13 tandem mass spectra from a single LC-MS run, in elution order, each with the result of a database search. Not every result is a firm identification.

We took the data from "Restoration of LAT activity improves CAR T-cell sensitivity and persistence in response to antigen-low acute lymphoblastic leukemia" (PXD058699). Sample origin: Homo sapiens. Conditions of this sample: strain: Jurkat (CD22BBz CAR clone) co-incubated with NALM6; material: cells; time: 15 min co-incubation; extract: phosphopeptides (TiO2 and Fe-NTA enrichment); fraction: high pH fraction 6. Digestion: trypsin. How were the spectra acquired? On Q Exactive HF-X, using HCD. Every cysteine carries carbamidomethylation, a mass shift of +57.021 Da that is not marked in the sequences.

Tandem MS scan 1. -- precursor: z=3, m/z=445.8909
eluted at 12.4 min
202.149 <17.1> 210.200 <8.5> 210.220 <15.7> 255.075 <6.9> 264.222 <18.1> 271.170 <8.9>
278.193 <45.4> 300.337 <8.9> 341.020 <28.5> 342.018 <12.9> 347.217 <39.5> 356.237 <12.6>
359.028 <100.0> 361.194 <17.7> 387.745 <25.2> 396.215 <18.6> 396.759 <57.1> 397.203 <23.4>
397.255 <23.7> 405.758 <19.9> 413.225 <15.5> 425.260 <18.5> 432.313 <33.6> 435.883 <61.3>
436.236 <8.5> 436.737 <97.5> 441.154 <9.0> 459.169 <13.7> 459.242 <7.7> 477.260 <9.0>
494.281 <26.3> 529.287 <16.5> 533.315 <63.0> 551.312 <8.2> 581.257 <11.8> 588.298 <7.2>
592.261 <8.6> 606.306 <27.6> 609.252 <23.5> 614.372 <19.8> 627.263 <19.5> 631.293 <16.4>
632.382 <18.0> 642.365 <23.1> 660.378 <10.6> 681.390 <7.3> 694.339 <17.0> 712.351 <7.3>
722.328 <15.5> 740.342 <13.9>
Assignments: 278.193 (y2), 631.293 (y5), 477.260 (b4), 606.306 (b5), 347.217 (y3-H3PO4), 533.315 (y5-H3PO4), 632.382 (y6-H3PO4), 712.351 (y6-H2O), 459.242 (b4-H2O), 588.298 (b5-H2O), 413.225 (precursor-H3PO4³⁺)
Possible identities:
* K(+4)EQSEVSVS(ph)PR(+6) (65%)

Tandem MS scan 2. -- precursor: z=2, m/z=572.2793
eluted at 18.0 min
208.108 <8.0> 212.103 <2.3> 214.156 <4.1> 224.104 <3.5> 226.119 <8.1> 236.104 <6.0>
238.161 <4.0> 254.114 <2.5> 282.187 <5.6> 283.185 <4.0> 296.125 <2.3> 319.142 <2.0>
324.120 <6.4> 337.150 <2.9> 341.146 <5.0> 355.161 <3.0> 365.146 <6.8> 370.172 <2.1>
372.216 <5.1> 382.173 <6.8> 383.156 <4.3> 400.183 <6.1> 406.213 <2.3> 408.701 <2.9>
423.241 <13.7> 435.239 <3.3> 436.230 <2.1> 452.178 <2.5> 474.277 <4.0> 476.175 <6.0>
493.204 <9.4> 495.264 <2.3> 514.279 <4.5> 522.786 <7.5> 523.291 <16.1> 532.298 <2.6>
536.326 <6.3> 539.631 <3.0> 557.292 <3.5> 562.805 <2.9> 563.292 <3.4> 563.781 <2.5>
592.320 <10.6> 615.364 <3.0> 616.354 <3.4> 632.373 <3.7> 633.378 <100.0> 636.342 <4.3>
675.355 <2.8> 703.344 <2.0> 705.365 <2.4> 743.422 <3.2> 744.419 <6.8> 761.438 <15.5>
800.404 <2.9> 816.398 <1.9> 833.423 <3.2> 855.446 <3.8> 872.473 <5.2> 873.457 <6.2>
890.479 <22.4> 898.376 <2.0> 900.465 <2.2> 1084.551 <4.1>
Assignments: 282.187 (y2), 636.342 (y6), 705.365 (y7-H3PO4), 833.423 (y8-H3PO4), 523.291 (precursor-H3PO4²⁺)
Possible identities:
* VIQS(ph)PAADTR(+6) (75%)

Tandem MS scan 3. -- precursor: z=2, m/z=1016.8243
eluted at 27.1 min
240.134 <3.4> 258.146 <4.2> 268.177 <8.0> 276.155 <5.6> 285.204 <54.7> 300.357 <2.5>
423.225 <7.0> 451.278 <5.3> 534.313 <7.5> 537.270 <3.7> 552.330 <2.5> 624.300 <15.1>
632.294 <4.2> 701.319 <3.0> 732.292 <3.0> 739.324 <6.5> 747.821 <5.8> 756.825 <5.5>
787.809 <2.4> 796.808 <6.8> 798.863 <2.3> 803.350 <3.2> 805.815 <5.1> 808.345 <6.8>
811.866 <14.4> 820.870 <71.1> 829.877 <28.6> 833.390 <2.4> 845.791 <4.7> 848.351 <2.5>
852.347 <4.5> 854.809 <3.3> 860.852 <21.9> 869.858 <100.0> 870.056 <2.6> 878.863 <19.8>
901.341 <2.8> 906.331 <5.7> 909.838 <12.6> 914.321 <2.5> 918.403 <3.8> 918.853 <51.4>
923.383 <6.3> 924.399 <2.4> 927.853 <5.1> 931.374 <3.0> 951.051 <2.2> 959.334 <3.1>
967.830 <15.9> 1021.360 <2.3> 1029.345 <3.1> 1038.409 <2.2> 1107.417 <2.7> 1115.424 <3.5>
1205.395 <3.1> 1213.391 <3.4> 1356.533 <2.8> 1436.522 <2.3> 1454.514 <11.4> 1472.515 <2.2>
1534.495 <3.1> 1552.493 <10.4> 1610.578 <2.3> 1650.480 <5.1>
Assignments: 276.155 (y2), 423.225 (y3), 537.270 (y4), 624.300 (y5), 739.324 (y6), 906.331 (y7), 1021.360 (y8), 285.204 (b2), 258.146 (y2-H2O), 808.345 (y7-H3PO4), 923.383 (y8-H3PO4), 1038.409 (y9-H3PO4), 1205.395 (y10-H3PO4), 1650.480 (y13-H3PO4), 268.177 (b2-NH3), 451.278 (b4-H3PO4), 632.294 (b5-H3PO4), 914.321 (b7-H3PO4), 1029.345 (b8-H3PO4), 967.830 (precursor-H3PO4²⁺)
Possible identities:
* RKPS(ph)T(ph)S(ph)DDS(ph)DSNFEK (98%)
Mass error: +1.9 ppm; Intensity explained: 27%

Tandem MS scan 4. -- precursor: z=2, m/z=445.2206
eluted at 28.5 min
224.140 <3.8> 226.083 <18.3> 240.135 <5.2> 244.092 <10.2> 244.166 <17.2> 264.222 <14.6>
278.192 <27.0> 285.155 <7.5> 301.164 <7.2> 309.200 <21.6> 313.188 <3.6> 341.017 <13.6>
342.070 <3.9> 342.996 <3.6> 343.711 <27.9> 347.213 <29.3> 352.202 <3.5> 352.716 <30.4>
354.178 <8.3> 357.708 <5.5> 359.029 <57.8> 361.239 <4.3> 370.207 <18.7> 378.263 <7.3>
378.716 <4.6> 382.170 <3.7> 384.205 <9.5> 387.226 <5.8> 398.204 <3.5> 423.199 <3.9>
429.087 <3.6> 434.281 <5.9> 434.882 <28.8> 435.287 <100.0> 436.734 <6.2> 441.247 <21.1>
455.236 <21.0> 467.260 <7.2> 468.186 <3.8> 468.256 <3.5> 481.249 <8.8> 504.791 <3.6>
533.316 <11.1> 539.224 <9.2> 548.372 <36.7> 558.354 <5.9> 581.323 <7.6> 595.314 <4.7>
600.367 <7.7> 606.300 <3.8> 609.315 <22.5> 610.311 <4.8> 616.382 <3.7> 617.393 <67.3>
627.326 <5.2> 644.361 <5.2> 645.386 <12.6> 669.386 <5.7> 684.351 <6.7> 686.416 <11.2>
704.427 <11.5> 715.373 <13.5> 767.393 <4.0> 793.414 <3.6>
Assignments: 264.222 (y2), 378.263 (y3), 435.287 (y4), 548.372 (y5), 715.373 (y6), 342.070 (b3), 361.239 (y3-NH3), 617.393 (y6-H3PO4), 309.200 (y6-H3PO4²⁺), 704.427 (y7-H3PO4), 352.716 (y7-H3PO4²⁺), 244.092 (b3-H3PO4), 285.155 (internal LGN)
Possible identities:
* SSS(ph)LGNLK(+4) (99%)
Mass error: +1.2 ppm; Intensity explained: 38%

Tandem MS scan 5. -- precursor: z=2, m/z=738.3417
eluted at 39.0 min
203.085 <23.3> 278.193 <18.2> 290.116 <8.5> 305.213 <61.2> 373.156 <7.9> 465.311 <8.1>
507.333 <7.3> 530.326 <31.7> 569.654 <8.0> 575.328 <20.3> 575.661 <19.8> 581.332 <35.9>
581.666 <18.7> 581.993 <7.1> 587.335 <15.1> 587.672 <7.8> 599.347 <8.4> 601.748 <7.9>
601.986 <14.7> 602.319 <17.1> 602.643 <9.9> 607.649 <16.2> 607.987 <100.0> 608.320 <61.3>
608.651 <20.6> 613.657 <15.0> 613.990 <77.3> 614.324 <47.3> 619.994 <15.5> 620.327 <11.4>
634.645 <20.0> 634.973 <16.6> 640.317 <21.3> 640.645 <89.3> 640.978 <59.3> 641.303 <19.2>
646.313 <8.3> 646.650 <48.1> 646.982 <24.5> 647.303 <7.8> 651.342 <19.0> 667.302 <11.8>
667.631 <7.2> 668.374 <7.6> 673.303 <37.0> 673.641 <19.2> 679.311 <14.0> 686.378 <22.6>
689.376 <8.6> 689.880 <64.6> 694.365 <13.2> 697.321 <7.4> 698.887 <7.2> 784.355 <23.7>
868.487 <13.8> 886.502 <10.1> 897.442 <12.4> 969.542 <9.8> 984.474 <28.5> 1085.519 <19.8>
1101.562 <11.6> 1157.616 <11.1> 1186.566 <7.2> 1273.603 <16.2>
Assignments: 305.213 (y3), 530.326 (y5), 697.321 (y6), 784.355 (y7), 897.442 (y8), 984.474 (y9), 1085.519 (y10), 1186.566 (y11), 1273.603 (y12), 203.085 (b2), 290.116 (b3), 599.347 (y6-H3PO4), 679.311 (y6-H2O), 686.378 (y7-H3PO4), 886.502 (y9-H3PO4), 373.156 (b4-H2O)
Possible identities:
* AMSTTSISS(ph)PQPGK(+4) (98%)
Mass error: +0.8 ppm; Intensity explained: 21%

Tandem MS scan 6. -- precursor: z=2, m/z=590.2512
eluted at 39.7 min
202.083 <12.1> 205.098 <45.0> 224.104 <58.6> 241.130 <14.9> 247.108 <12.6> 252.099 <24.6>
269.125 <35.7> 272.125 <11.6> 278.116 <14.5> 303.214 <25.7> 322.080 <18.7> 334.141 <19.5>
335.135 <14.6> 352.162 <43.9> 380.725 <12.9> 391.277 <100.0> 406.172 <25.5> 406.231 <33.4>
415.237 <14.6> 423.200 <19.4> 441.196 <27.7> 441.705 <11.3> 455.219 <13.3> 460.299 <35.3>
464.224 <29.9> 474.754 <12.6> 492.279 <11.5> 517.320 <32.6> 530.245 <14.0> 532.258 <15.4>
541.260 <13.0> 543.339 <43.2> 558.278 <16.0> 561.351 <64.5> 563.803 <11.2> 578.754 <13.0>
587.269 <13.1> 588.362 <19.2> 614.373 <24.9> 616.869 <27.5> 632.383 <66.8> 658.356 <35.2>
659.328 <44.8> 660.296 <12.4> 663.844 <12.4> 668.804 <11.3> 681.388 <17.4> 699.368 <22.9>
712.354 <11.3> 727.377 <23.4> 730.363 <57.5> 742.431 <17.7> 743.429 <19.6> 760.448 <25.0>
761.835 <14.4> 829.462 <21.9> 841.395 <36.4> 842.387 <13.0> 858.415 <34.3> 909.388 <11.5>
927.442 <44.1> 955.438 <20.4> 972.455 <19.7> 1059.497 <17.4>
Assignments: 391.277 (y3), 558.278 (y4), 659.328 (y5), 730.363 (y6), 858.415 (y7), 322.080 (b3), 460.299 (y4-H3PO4), 561.351 (y5-H3PO4), 632.383 (y6-H3PO4), 712.354 (y6-H2O), 760.448 (y7-H3PO4), 841.395 (y7-NH3), 380.725 (y7-H3PO4²⁺), 927.442 (y8-H3PO4), 464.224 (y8-H3PO4²⁺), 224.104 (b3-H3PO4), 352.162 (b4-H3PO4), 423.200 (b5-H3PO4), 541.260 (precursor-H3PO4²⁺)
Possible identities:
* GPS(ph)QATS(ph)PIR(+6) (99%)
Mass error: +4.1 ppm; Intensity explained: 45%

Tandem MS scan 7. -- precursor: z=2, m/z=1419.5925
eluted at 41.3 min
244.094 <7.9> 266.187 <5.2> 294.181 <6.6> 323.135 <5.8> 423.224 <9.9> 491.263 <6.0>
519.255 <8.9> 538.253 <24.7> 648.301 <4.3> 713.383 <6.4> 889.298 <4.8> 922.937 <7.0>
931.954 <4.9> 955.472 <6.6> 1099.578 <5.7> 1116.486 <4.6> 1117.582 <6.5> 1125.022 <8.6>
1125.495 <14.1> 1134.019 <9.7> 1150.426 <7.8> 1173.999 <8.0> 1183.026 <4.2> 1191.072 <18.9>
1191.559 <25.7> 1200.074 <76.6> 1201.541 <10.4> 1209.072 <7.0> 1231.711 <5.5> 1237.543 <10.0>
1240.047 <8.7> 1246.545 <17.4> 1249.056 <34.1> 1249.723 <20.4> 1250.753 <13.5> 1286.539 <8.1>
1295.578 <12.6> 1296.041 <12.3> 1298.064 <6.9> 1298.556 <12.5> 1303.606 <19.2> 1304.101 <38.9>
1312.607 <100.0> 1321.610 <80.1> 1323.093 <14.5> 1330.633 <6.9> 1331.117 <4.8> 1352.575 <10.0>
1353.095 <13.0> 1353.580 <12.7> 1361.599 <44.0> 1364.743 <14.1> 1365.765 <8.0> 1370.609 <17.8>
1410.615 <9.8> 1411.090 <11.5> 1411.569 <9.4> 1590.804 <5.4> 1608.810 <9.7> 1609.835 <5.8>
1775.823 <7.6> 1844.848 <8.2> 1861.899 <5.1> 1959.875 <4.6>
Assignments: 713.383 (y6), 955.472 (y8), 1117.582 (y9), 1249.723 (y10), 1364.743 (y11), 1608.810 (y13), 1298.064 (y21²⁺), 244.094 (b2), 1099.578 (y9-H2O), 1231.711 (y10-H2O), 1590.804 (y13-H2O), 1959.875 (y16-H3PO4), 1249.056 (y21-H3PO4²⁺), 323.135 (b3-H2O), 519.255 (b5-H2O), 648.301 (b6-H2O), 1370.609 (precursor-H3PO4²⁺), 1411.090 (precursor-NH3²⁺), 1298.556 (y21²⁺ M+1)
Possible identities:
* ENPPVEDS(ph)S(ph)DEDDK(+4)R(+6)NQGNLYDK(+4) (90%)
Mass error: +3.2 ppm; Intensity explained: 21%

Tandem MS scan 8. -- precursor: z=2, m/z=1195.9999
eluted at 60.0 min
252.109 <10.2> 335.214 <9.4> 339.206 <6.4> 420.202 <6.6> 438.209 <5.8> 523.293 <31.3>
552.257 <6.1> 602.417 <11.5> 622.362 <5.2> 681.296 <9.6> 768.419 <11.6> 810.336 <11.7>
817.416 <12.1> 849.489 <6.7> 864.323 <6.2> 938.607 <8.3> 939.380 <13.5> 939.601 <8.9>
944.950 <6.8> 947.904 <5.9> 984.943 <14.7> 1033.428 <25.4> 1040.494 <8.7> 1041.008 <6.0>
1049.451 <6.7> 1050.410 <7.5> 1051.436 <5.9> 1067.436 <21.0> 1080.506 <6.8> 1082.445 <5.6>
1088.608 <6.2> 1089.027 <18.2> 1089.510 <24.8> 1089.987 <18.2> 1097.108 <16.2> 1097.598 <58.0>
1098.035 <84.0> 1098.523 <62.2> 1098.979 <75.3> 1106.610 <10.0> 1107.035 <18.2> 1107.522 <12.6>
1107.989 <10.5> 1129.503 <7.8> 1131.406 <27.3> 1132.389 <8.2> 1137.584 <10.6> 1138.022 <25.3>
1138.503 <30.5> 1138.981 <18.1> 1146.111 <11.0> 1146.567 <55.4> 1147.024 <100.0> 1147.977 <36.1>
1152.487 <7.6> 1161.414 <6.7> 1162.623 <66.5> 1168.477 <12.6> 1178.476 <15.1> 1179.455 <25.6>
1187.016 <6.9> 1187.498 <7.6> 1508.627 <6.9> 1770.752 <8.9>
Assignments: 339.206 (y3), 523.293 (y5), 622.362 (y6), 849.489 (y8), 1162.623 (y11), 817.416 (y15²⁺), 1051.436 (y19²⁺), 1138.503 (y21²⁺), 768.419 (y15-H3PO4²⁺), 944.950 (y18-H3PO4²⁺), 984.943 (y18-H2O²⁺), 1089.510 (y21-H3PO4²⁺), 1131.406 (b11-H3PO4), 1770.752 (b17-H3PO4), 1147.024 (precursor-H3PO4²⁺), 1187.016 (precursor-H2O²⁺), 1187.498 (precursor-NH3²⁺)
Possible identities:
* DSSDS(ph)ADGR(+6)AT(ph)PSENLVPSSAR(+6) (55%)
* DSS(ph)DSADGR(+6)AT(ph)PSENLVPSSAR(+6) (20%)
* DS(ph)SDSADGR(+6)AT(ph)PSENLVPSSAR(+6) (5%)
The peaks do not settle the modification site.

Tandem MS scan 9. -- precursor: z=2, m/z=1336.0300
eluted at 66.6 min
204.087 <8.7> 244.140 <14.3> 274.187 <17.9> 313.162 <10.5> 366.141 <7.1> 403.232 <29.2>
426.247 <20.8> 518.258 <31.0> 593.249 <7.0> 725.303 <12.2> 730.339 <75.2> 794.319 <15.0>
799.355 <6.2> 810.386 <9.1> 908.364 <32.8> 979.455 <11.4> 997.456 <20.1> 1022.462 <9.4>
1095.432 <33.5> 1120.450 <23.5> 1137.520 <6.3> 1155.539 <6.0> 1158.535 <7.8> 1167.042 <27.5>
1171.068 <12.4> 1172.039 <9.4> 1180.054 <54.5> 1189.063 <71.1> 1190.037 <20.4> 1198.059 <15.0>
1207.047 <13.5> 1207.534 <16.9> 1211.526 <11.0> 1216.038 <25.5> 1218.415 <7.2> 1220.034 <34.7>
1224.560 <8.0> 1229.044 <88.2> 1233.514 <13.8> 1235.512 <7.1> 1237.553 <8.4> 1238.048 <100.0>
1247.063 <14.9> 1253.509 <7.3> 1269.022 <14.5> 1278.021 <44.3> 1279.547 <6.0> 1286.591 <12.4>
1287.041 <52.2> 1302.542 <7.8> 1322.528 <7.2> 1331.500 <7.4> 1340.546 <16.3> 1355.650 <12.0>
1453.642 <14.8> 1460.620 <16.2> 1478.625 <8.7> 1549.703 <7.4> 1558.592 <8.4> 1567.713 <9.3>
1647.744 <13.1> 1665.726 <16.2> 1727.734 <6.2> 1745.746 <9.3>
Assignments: 274.187 (y2), 403.232 (y3), 518.258 (y4), 730.339 (y6), 1095.432 (y9), 1253.509 (y11), 1340.546 (y12), 1453.642 (y13), 1665.726 (y15), 244.140 (b2), 725.303 (b6), 1218.415 (b10), 1331.500 (b11), 799.355 (y7-H3PO4), 997.456 (y9-H3PO4), 1155.539 (y11-H3PO4), 1235.512 (y11-H2O), 1322.528 (y12-H2O), 1355.650 (y13-H3PO4), 1567.713 (y15-H3PO4), 313.162 (b3-H3PO4), 426.247 (b4-H3PO4), 593.249 (b5-H2O), 794.319 (b7-H3PO4), 908.364 (b8-H3PO4), 1120.450 (b10-H3PO4), 1233.514 (b11-H3PO4), 1478.625 (b14-H3PO4), 1558.592 (b14-H2O), 1287.041 (precursor-H3PO4²⁺)
Possible identities:
* SRS(ph)LSNS(ph)NPDISGTPTS(ph)PDDEVR (50%)
* SRS(ph)LS(ph)NSNPDISGTPTS(ph)PDDEVR (20%)
* S(ph)RSLSNS(ph)NPDISGTPTS(ph)PDDEVR (5%)
The peaks do not settle the modification site.

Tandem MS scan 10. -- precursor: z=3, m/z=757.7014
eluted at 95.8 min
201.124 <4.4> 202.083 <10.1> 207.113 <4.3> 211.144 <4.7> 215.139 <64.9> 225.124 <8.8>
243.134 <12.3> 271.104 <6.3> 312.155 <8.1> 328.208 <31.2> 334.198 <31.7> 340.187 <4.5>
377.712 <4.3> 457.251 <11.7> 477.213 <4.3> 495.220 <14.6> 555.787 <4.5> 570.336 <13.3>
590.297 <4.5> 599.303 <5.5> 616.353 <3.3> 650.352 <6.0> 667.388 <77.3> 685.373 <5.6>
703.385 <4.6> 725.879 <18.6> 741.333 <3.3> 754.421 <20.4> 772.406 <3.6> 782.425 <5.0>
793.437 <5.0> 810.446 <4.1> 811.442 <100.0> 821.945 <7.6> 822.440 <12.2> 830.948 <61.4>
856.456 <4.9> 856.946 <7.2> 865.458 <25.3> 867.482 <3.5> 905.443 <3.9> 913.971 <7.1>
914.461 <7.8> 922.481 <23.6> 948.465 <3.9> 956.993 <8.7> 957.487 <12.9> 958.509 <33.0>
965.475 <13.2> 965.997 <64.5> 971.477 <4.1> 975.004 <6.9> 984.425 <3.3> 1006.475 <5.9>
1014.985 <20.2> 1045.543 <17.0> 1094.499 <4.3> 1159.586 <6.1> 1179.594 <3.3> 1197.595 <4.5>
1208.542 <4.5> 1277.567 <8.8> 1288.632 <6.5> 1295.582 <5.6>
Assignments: 328.208 (y2), 457.251 (y3), 570.336 (y4), 667.388 (y5), 334.198 (y5²⁺), 754.421 (y6), 377.712 (y6²⁺), 811.442 (y7), 958.509 (y8), 1045.543 (y9), 1159.586 (y10), 1288.632 (y11), 725.879 (y12²⁺), 782.425 (y13²⁺), 830.948 (y14²⁺), 971.477 (y16²⁺), 1014.985 (y17²⁺), 243.134 (b2), 793.437 (y7-H2O), 821.945 (y14-H2O²⁺), 822.440 (y14-NH3²⁺), 865.458 (y15-H3PO4²⁺), 905.443 (y15-H2O²⁺), 922.481 (y16-H3PO4²⁺), 965.997 (y17-H3PO4²⁺), 1006.475 (y17-NH3²⁺), 225.124 (b2-H2O), 312.155 (b3-H2O), 1094.499 (b9-H2O), 1208.542 (b10-H2O), 1295.582 (b11-H2O), 215.139 (a2), 201.124 (internal LS), 202.083 (internal SN), 211.144 (internal PL), 340.187 (internal PLE), 616.353 (internal PLR(+6)EN), 703.385 (internal PLR(+6)ENS)
Possible identities:
* ELSNS(ph)PLR(+6)ENSFGSPLEFR(+6) (99%)
Mass error: +2.3 ppm; Intensity explained: 82%

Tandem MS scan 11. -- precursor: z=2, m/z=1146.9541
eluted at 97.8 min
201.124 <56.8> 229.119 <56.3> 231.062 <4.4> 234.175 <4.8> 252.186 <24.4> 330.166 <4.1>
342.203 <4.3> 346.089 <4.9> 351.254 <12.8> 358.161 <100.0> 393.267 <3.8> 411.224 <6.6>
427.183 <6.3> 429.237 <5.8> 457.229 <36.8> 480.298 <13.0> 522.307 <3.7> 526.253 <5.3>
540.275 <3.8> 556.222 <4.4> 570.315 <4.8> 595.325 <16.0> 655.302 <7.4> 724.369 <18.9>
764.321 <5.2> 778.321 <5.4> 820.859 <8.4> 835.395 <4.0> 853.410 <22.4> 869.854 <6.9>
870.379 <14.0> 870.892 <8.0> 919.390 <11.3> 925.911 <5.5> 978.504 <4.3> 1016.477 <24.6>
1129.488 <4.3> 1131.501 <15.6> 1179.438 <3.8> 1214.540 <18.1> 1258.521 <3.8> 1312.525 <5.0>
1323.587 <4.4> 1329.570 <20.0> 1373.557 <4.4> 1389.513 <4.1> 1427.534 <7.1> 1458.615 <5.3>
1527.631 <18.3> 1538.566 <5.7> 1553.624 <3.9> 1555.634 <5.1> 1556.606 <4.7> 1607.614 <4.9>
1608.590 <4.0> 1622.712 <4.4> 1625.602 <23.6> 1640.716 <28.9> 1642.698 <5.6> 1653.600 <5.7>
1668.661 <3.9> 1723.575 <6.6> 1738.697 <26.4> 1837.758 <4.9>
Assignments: 252.186 (y2), 351.254 (y3), 480.298 (y4), 595.325 (y5), 724.369 (y6), 853.410 (y7), 1016.477 (y8), 1131.501 (y9), 1312.525 (y10), 1427.534 (y11), 1723.575 (y13), 229.119 (b2), 358.161 (b3), 457.229 (b4), 570.315 (b5), 234.175 (y2-H2O), 835.395 (y7-H2O), 1214.540 (y10-H3PO4), 1329.570 (y11-H3PO4), 1458.615 (y12-H3PO4), 1538.566 (y12-H2O), 1625.602 (y13-H3PO4), 1738.697 (y14-H3PO4), 869.854 (y14-H3PO4²⁺), 1837.758 (y15-H3PO4), 919.390 (y15-H3PO4²⁺), 1179.438 (b10-H3PO4), 201.124 (a2), 330.166 (a3), 429.237 (a4), 342.203 (internal IEV)
Possible identities:
* DIEVLS(ph)EDT(ph)DYEEDEVTK(+4) (99%)
Mass error: +6.1 ppm; Intensity explained: 73%

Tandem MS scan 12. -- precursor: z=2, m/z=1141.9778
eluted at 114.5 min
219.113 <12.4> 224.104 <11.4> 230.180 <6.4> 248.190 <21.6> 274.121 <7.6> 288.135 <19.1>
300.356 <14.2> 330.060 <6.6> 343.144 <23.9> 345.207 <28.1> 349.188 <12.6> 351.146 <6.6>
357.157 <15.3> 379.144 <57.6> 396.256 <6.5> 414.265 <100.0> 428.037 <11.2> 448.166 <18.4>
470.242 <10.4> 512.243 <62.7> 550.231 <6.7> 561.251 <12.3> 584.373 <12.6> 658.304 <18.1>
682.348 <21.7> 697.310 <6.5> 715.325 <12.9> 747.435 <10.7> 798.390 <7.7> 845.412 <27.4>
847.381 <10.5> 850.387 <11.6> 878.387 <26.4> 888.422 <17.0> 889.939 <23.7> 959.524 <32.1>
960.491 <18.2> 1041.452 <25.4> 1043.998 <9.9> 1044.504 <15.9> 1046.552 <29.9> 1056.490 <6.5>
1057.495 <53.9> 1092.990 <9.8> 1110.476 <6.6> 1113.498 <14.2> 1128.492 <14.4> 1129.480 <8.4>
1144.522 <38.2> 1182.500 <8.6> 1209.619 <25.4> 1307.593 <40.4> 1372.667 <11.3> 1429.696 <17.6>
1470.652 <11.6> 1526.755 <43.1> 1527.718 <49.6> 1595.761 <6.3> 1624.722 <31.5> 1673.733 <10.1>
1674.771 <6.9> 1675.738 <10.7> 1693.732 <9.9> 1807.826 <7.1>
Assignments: 248.190 (y2), 512.243 (y4), 682.348 (y6), 845.412 (y7), 1057.495 (y9), 1144.522 (y10), 1307.593 (y11), 1470.652 (y12), 1624.722 (y14), 219.113 (b2), 379.144 (b3), 230.180 (y2-H2O), 414.265 (y4-H3PO4), 584.373 (y6-H3PO4), 747.435 (y7-H3PO4), 959.524 (y9-H3PO4), 1046.552 (y10-H3PO4), 1209.619 (y11-H3PO4), 1372.667 (y12-H3PO4), 1429.696 (y13-H3PO4), 1526.755 (y14-H3PO4), 1693.732 (y15-H3PO4), 847.381 (y15-H3PO4²⁺), 561.251 (b5-H3PO4), 658.304 (b6-H3PO4), 715.325 (b7-H3PO4), 878.387 (b8-H3PO4), 1041.452 (b9-H3PO4), 1128.492 (b10-H3PO4), 1673.733 (b15-H3PO4), 351.146 (a3), 1092.990 (precursor-H3PO4²⁺), 274.121 (internal CL)
Possible identities:
* FACLS(ph)PGYYSPDYGLPS(ph)PK(+4) (99%)
Mass error: +2.8 ppm; Intensity explained: 66%

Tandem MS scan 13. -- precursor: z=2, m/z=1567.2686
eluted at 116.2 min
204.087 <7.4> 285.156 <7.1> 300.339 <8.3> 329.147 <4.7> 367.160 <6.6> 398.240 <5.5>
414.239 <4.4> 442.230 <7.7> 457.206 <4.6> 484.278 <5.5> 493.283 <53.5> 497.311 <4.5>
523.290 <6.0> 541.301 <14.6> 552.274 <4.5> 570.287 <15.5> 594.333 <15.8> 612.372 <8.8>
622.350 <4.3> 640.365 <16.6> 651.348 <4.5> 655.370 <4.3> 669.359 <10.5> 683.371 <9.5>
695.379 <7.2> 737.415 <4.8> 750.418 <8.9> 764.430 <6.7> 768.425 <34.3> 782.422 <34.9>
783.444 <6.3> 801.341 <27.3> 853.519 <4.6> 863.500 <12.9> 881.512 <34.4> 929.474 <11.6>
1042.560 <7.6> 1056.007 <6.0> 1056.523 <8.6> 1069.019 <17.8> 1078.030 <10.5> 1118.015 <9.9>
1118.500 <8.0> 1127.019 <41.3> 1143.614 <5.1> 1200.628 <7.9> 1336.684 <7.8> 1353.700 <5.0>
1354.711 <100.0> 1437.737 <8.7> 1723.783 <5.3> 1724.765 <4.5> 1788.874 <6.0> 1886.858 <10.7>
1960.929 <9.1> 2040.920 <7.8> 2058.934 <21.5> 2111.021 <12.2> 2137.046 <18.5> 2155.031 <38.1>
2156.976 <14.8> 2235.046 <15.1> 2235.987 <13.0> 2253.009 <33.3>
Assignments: 493.283 (y5), 594.333 (y6), 695.379 (y7), 782.422 (y8), 929.474 (y9), 1042.560 (y10), 1143.614 (y11), 1200.628 (y12), 1354.711 (y14), 1723.783 (y17), 1886.858 (y18), 2058.934 (y20), 2253.009 (y22), 1127.019 (y22²⁺), 484.278 (b5), 541.301 (b6), 640.365 (b7), 768.425 (b8), 881.512 (b9), 1336.684 (y14-H2O), 1437.737 (y15-H3PO4), 1788.874 (y18-H3PO4), 1960.929 (y20-H3PO4), 2040.920 (y20-H2O), 2155.031 (y22-H3PO4), 2235.046 (y22-H2O), 2235.987 (y22-NH3), 1078.030 (y22-H3PO4²⁺), 1118.015 (y22-H2O²⁺), 1118.500 (y22-NH3²⁺), 523.290 (b6-H2O), 622.350 (b7-H2O), 750.418 (b8-H2O), 863.500 (b9-H2O), 612.372 (a7), 853.519 (a9), 285.156 (internal GVQ), 329.147 (internal GDGV), 367.160 (internal PPGD), 398.240 (internal GVQL)
Possible identities:
* VVLGDGVQLPPGDYSTT(ph)PGGTLFSTTPGGTR(+6) (90%)
Mass error: +3.7 ppm; Intensity explained: 75%